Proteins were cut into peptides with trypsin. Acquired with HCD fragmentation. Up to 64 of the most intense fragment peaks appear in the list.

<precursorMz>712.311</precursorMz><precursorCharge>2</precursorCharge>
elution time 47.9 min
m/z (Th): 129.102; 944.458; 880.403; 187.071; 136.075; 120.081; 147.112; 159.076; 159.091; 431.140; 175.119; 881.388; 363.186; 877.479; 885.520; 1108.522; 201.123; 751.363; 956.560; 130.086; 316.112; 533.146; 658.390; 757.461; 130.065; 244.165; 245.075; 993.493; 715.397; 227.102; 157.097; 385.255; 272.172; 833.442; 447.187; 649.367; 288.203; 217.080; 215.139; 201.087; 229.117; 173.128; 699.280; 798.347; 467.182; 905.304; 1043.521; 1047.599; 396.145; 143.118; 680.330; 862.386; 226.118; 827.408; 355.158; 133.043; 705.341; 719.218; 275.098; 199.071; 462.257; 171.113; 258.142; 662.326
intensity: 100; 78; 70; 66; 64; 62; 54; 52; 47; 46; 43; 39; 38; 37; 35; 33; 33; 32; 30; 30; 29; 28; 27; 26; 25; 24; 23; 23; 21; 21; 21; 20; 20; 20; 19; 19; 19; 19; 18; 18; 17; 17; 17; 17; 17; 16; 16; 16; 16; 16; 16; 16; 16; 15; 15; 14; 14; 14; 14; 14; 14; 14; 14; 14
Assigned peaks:
m/z 129.102: y1-H2O
m/z 880.403: y7
m/z 187.071: b2
m/z 147.112: y1
m/z 159.076: a2
m/z 159.091: immonium W
m/z 431.140: b4
m/z 363.186: y3
m/z 1108.522: y9
m/z 751.363: y6
m/z 130.086: y1-NH3
m/z 316.112: b3
m/z 993.493: y8
m/z 680.330: y5
m/z 862.386: y7-H2O
m/z 462.257: y4
m/z 258.142: y2-H2O
Assignment: DAEDIEAW[Dioxidation]VSEK [90%]
Chemical formula: C60H90N14O26
Calculated monoisotopic mass: 1422.6151 Da
Intensity explained: 38%
From protein: Spectrin alpha chain, non-erythrocytic 1 (Sptan1, A0A2B4S4N9)
Measured neutral mass: 1422.607 Da
Order taken from the database: D1-A2, S10-E11